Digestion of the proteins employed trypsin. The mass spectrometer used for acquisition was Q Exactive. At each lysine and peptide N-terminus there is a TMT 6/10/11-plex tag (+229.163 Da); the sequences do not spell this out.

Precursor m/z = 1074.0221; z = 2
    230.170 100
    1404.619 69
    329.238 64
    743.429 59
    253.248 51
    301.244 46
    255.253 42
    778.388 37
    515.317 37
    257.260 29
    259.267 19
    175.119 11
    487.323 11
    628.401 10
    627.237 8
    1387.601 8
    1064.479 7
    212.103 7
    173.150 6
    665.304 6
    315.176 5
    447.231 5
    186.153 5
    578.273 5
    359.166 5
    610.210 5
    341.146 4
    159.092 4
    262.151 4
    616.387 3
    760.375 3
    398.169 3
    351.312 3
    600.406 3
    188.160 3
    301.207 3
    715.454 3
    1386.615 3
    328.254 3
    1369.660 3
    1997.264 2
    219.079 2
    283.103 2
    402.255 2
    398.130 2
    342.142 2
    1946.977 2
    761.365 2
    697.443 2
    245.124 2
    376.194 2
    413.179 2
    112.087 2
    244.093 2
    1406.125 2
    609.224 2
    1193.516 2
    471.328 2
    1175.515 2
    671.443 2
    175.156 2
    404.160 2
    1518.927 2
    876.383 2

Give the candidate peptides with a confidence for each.
VWLDPNEGNDISMANSR 0.99

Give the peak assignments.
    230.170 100 cleaved tag
    1404.619 69 y13
    329.238 64 b1
    743.429 59 b4
    253.248 51 unknown
    301.244 46 a1
    255.253 42 unknown
    778.388 37 y7
    515.317 37 b2
    257.260 29 unknown
    259.267 19 unknown
    175.119 11 y1
    487.323 11 a2
    628.401 10 b3
    627.237 8 internal-PNEGND
    1387.601 8 y13-NH3
    1064.479 7 y10
    212.103 7 internal-PN
    173.150 6 unknown
    665.304 6 y6
    315.176 5 unknown
    447.231 5 y4
    186.153 5 unknown
    578.273 5 y5
    359.166 5 y3-NH3
    610.210 5 unknown
    341.146 4 internal-PNE
    159.092 4 imm W
    262.151 4 y2
    616.387 3 unknown
    760.375 3 y7-H2O
    398.169 3 internal-PNEG
    351.312 3 unknown
    600.406 3 a3
    188.160 3 unknown
    301.207 3 unknown
    715.454 3 unknown
    1386.615 3 y13-H2O
    328.254 3 unknown
    1369.660 3 b10
    1997.264 2 unknown
    219.079 2 internal-SM
    283.103 2 unknown
    402.255 2 unknown
    398.130 2 unknown
    342.142 2 unknown
    1946.977 2 unknown
    761.365 2 y7-NH3
    697.443 2 unknown
    245.124 2 y2-NH3
    376.194 2 y3
    413.179 2 unknown
    112.087 2 imm R-NH3
    244.093 2 internal-NE
    1406.125 2 unknown
    609.224 2 unknown
    1193.516 2 y11
    471.328 2 unknown
    1175.515 2 y11-H2O
    671.443 2 unknown
    175.156 2 unknown
    404.160 2 internal-SMAN
    1518.927 2 unknown
    876.383 2 y8-NH3